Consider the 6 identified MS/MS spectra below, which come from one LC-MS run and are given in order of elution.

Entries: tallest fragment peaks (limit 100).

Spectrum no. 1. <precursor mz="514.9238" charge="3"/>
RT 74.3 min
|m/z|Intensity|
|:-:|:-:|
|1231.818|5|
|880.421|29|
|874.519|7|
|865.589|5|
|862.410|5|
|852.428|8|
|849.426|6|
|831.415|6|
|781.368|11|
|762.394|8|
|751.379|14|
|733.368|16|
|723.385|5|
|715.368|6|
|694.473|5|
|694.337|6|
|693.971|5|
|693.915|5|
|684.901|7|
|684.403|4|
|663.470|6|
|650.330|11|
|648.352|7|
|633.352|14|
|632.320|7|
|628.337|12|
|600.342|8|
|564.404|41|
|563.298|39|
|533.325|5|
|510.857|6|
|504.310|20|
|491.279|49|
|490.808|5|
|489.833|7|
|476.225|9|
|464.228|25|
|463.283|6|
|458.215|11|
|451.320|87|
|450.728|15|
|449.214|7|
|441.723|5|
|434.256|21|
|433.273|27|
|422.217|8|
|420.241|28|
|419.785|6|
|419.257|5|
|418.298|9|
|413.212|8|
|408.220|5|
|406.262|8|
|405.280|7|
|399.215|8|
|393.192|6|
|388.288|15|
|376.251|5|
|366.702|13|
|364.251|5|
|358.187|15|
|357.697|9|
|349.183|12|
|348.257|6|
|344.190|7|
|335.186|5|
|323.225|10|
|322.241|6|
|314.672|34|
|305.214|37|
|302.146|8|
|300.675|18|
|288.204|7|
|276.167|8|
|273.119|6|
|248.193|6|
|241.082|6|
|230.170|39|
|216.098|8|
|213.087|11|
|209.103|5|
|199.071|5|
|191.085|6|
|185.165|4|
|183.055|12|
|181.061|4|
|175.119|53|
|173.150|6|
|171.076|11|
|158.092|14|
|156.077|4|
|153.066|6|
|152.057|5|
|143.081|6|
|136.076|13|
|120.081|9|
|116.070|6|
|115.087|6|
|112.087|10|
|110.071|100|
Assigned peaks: 175.119 is y1 +R, 393.192 is y3 +SM, 464.228 is y4 +A, 563.298 is y5 +V, 694.337 is y6 +M, 781.368 is y7 +S, 433.273 is b1 +[TMTpro]-Q, 504.310 is b2 +A, 633.352 is b3 +E, 762.394 is b4 +E, 849.426 is b5 +S, 158.092 is y1-NH3, 831.415 is b5-H2O, 405.280 is a1, 112.087 is imm(R-NH3), 305.214 is intact tag
Best hit: [TMTpro]-QAEESMVASMR
Conf.: 99%
Alternatives: n/a
Precursor error: -0.4 ppm; Share of listed intensity explained: 22%

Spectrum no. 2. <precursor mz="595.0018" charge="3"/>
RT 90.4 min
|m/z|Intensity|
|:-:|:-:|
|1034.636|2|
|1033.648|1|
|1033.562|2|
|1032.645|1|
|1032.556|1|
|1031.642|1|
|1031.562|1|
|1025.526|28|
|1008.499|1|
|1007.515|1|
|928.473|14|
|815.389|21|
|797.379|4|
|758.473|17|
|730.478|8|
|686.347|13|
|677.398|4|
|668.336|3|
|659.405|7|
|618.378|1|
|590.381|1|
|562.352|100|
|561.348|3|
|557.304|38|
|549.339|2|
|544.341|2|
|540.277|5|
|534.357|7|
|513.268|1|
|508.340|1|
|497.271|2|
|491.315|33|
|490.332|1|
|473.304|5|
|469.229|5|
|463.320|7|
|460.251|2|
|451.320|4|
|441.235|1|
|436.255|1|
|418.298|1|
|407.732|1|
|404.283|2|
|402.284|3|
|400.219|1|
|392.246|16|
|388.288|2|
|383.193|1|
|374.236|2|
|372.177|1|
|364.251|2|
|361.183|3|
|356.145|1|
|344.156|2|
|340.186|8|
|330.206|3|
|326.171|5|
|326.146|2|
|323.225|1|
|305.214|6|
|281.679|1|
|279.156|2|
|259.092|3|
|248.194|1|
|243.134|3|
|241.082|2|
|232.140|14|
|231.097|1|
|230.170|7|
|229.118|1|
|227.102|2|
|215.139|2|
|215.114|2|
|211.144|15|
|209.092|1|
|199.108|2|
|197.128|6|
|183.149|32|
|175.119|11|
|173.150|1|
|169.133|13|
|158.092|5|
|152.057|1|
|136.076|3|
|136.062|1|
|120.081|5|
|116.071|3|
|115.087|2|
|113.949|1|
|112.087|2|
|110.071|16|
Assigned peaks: 175.119 is y1 +R, 232.140 is y2 +G, 361.183 is y3 +E, 460.251 is y4 +V, 557.304 is y5 +P, 279.156 is y5++, 686.347 is y6 +E, 815.389 is y7 +E, 928.473 is y8 +L, 1025.526 is y9 +P, 513.268 is y9++, 392.246 is b1 +[TMTpro]-S, 491.315 is b2 +V, 562.352 is b3 +A, 659.405 is b4 +P, 758.473 is b5 +V, 158.092 is y1-NH3, 215.114 is y2-NH3, 344.156 is y3-NH3, 540.277 is y5-NH3, 668.336 is y6-H2O, 797.379 is y7-H2O, 1007.515 is y9-H2O, 1008.499 is y9-NH3, 473.304 is b2-H2O, 544.341 is b3-H2O, 364.251 is a1, 463.320 is a2, 534.357 is a3, 730.478 is a5, 169.133 is internal PV-CO, 183.149 is internal PL-CO, 197.128 is internal PV, 199.108 is internal EP-CO, 209.092 is internal EP-H2O, 211.144 is internal PL, 215.139 is internal LE-CO, 227.102 is internal EP, 229.118 is internal VE, 231.097 is internal EE-CO, 241.082 is internal EE-H2O, 243.134 is internal LE, 259.092 is internal EE, 326.171 is internal EPV, 340.186 is internal PLE, 356.145 is internal EEP, 372.177 is internal LEE, 383.193 is internal PVEG, 469.229 is internal PLEE, 112.087 is imm(R-NH3), 305.214 is intact tag
Best hit: [TMTpro]-SVAPVPLEEPVEGR
Conf.: 99%
Alternatives: n/a
Precursor error: -0.7 ppm; Share of listed intensity explained: 84%

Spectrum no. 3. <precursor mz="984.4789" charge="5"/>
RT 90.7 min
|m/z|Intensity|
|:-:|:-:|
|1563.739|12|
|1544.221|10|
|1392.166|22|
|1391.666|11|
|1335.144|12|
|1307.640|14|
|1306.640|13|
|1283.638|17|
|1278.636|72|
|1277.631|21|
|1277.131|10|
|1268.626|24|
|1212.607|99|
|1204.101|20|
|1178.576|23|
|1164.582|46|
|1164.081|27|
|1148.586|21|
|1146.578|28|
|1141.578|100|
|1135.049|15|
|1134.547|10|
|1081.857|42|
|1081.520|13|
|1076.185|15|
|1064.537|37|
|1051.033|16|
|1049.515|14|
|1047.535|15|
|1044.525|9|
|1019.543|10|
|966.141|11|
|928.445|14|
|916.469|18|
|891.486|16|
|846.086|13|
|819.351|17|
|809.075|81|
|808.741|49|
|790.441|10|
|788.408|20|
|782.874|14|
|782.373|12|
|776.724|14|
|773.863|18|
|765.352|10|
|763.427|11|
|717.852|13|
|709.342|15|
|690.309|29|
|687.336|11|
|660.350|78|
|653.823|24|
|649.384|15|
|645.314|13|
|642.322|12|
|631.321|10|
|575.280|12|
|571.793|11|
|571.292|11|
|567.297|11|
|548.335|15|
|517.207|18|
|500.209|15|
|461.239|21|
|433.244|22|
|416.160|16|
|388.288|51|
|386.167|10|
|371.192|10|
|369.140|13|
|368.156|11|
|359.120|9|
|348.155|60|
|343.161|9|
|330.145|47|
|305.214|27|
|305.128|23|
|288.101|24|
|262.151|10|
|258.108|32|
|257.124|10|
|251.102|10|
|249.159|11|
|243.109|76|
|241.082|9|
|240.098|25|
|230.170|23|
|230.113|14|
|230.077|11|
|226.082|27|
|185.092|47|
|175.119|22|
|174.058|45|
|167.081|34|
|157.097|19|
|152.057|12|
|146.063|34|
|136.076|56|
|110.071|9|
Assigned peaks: 175.119 is y1 +R, 262.151 is y2 +S, 660.350 is y6, 788.408 is y7 +Q, 916.469 is y8 +Q, 1044.525 is y9 +Q, 1141.578 is y10 +P, 571.292 is y10++, 1278.636 is y11 +H, 1051.033 is y16++, 1164.081 is y18++ +PE, 1212.607 is y19++ +P, 808.741 is y19+++, 1277.131 is y20++ +E, 1391.666 is y22++ +ND, 1081.520 is y26+++, 174.058 is b1 +[Acetyl]-M, 288.101 is b2 +N, 416.160 is b3 +Q, 517.207 is b4 +T, 1064.537 is b6 +DK[TMTpro], 1178.576 is b7 +N, 1306.640 is b8 +Q, 653.823 is b8++, 717.852 is b9++ +Q, 1563.739 is b10 +E, 782.373 is b10++, 1204.101 is y19-NH3++, 1268.626 is y20-NH3++, 645.314 is b8-NH3++, 709.342 is b9-NH3++, 773.863 is b10-NH3++, 146.063 is a1, 157.097 is internal PS-CO, 167.081 is internal PS-H2O, 185.092 is internal PS, 230.077 is internal ND, 230.113 is internal QT, 240.098 is internal QE-H2O, 243.109 is internal NQ, 251.102 is internal SY, 257.124 is internal QQ, 258.108 is internal QE, 330.145 is internal PSY-H2O, 343.161 is internal LND, 348.155 is internal PSY, 359.120 is internal NDE, 368.156 is internal QQE-H2O, 371.192 is internal QEI, 386.167 is internal QQE, 461.239 is internal IPSY, 500.209 is internal NQQE, 548.335 is internal DK[TMTpro], 575.280 is internal PSYLN, 649.384 is internal TDK[TMTpro], 690.309 is internal PSYLND, 763.427 is internal TDK[TMTpro]N, 790.441 is internal DK[TMTpro]NQ, 110.071 is imm(H), 136.076 is imm(Y), 305.214 is intact tag, 571.793 is y10++ isotope, 782.874 is b10++ isotope, 809.075 is y19+++ isotope, 1081.857 is y26+++ isotope, 1164.582 is y18++ isotope, 1277.631 is y20++ isotope, 1307.640 is b8 isotope, 1392.166 is y22++ isotope
Best hit: [Acetyl]-MNQTDK[TMTpro]NQQEIPSYLNDEPPEGSMK[TMTpro]DHPQQQPGMLSR
Conf.: 99%
Alternatives: n/a
Precursor error: -0.7 ppm; Share of listed intensity explained: 79%

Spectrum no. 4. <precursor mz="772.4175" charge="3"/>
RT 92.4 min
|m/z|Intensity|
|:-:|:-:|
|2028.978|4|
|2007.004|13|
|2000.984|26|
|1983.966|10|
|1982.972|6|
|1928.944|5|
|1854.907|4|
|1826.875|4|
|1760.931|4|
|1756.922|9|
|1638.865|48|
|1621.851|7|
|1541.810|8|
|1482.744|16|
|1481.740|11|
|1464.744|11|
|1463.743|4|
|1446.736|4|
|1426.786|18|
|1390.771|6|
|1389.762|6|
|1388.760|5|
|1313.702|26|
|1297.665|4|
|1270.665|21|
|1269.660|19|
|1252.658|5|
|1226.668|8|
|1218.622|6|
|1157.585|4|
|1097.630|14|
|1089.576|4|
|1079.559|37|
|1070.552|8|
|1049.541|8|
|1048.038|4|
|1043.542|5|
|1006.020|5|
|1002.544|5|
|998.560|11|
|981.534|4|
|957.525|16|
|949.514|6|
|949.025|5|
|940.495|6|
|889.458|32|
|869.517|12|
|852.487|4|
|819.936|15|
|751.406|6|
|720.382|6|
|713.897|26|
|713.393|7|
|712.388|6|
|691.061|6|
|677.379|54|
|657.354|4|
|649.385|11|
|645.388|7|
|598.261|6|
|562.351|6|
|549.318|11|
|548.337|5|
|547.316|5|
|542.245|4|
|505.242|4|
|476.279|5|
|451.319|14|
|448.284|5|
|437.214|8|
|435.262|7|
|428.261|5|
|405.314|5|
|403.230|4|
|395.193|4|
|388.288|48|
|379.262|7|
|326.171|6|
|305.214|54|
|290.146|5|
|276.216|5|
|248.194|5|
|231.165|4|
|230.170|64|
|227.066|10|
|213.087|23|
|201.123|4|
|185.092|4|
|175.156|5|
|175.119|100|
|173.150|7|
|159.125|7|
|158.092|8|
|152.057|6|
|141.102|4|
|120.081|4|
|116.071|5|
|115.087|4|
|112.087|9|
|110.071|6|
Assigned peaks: 175.119 is y1 +R, 290.146 is y2 +D, 437.214 is y3 +F, 869.517 is y4 +K[TMTpro], 435.262 is y4++, 998.560 is y5 +E, 1097.630 is y6 +V, 549.318 is y6++, 1226.668 is y7 +E, 1313.702 is y8 +S, 657.354 is y8++, 1426.786 is y9 +L, 713.897 is y9++, 1541.810 is y10 +D, 1638.865 is y11 +P, 819.936 is y11++, 691.061 is y12+++ +K[TMTpro], 677.379 is b3 +[Acetyl]-SDK[TMTpro], 889.458 is b5 +PD, 1002.544 is b6 +L, 1089.576 is b7 +S, 1218.622 is b8 +E, 1446.736 is b10 +VE, 158.092 is y1-NH3, 852.487 is y4-NH3, 981.534 is y5-NH3, 1621.851 is y11-NH3, 227.066 is b2-H2O, 649.385 is a3, 185.092 is internal PD-CO, 201.123 is internal LS, 213.087 is internal PD, 326.171 is internal PDL, 542.245 is internal PDLSE, 548.337 is internal DK[TMTpro], 562.351 is internal EK[TMTpro], 645.388 is internal DK[TMTpro]P, 112.087 is imm(R-NH3), 120.081 is imm(F), 305.214 is intact tag
Best hit: [Acetyl]-SDK[TMTpro]PDLSEVEK[TMTpro]FDR
Conf.: 99%
Alternatives: n/a
Precursor error: +0.2 ppm; Share of listed intensity explained: 52%

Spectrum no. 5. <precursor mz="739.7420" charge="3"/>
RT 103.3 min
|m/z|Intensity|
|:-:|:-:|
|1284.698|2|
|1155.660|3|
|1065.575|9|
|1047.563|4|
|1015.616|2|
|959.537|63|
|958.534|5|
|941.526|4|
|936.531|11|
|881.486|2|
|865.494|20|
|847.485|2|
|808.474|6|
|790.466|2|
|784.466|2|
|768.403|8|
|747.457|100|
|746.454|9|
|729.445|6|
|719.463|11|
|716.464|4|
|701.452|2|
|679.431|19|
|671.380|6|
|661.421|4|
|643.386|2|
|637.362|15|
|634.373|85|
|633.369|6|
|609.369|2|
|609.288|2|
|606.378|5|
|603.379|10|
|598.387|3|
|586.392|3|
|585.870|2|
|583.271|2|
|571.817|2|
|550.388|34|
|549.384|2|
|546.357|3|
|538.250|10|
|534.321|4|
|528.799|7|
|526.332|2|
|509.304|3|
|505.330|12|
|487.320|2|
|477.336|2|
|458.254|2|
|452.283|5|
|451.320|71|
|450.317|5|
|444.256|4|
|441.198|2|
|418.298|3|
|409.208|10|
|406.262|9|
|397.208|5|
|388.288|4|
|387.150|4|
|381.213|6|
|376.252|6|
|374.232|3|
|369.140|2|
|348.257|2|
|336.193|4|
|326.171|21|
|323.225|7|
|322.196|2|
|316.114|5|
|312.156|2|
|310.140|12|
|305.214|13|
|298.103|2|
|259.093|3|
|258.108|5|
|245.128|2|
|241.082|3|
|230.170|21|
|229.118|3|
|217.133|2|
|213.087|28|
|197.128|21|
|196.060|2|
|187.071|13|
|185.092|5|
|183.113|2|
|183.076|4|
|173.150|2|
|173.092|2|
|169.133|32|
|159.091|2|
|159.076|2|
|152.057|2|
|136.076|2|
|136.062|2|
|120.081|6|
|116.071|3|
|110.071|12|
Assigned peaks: 451.320 is y1 +K[TMTpro], 598.387 is y2 +F, 784.466 is y3 +W, 376.252 is b1 +[TMTpro]-A, 534.321 is b3 +TG, 671.380 is b4 +H, 336.193 is b4++, 458.254 is b6++ +PF, 571.817 is b8++ +VQ, 348.257 is a1, 643.386 is a4, 110.071 is imm(H), 120.081 is imm(F), 136.076 is imm(Y), 159.091 is imm(W), 305.214 is intact tag
Best hit: [TMTpro]-ATGHPFVQYQWFK[TMTpro]
Conf.: 90%
Alternatives: n/a
Precursor error: +0.6 ppm; Share of listed intensity explained: 15%

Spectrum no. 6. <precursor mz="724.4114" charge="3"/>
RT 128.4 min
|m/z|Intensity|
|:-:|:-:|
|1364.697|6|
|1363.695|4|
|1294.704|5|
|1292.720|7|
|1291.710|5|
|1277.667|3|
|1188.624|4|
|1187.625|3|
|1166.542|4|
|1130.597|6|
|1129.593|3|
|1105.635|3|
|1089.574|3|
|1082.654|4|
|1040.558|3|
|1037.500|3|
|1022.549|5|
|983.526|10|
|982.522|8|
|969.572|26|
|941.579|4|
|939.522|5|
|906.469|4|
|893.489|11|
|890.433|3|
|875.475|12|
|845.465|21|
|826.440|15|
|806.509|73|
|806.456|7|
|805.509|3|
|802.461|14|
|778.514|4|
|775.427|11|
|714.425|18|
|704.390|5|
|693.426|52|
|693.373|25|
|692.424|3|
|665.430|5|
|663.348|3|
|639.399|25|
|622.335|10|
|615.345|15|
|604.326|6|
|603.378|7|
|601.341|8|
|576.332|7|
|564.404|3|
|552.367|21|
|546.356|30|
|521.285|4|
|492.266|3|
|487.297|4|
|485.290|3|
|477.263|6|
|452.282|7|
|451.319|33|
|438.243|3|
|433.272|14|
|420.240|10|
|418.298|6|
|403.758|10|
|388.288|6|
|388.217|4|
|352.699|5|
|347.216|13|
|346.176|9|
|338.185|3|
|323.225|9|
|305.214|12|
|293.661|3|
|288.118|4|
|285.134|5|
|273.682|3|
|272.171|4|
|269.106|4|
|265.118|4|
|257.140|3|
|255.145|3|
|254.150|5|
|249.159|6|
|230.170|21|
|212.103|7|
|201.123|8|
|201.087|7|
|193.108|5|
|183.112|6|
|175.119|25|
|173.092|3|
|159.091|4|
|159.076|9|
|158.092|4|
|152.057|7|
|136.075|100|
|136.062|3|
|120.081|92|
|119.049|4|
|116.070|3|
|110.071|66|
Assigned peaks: 451.319 is y1 +K[TMTpro], 552.367 is y2 +T, 639.399 is y3 +S, 802.461 is y4 +Y, 1089.574 is y7 +SAE, 433.272 is b1 +[TMTpro]-Q, 546.356 is b2 +L, 693.426 is b3 +F, 806.509 is b4 +L, 969.572 is b5 +Y, 1082.654 is b6 +L, 665.430 is a3, 778.514 is a4, 941.579 is a5, 159.076 is internal SA, 173.092 is internal AE-CO, 183.112 is internal LS-H2O, 201.087 is internal AE, 201.123 is internal LS, 288.118 is internal SAE, 120.081 is imm(F), 136.075 is imm(Y), 305.214 is intact tag
Best hit: [TMTpro]-QLFLYLSAEYSTK[TMTpro]
Conf.: 99%
Alternatives: n/a
Precursor error: -2.2 ppm; Share of listed intensity explained: 49%
Further peaks fit a co-eluting peptide: [TMTpro]-DTTALSFFHMLNGAALR, 3+, precursor 723.72. Ions: 175.119 is y1, 487.297 is y5, 521.285 is b2, 601.341 is y6, 622.335 is b3, 693.373 is b4, 714.425 is y7, 806.456 is b5, 845.465 is y8, 893.489 is b6, 982.522 is y9, 1040.558 is b7, 1129.593 is y10, 1187.625 is b8, 1363.695 is y12

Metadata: Sample origin: Homo sapiens. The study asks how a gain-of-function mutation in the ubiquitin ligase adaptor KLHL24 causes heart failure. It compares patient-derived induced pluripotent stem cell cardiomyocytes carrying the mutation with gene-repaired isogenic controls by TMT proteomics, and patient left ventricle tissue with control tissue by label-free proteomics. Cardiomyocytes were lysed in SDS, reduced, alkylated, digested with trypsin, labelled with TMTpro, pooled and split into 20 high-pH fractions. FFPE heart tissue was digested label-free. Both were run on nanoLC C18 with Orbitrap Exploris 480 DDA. The proteins underwent trypsin digestion. The instrument was Orbitrap Exploris 480, and the fragmentation method was HCD.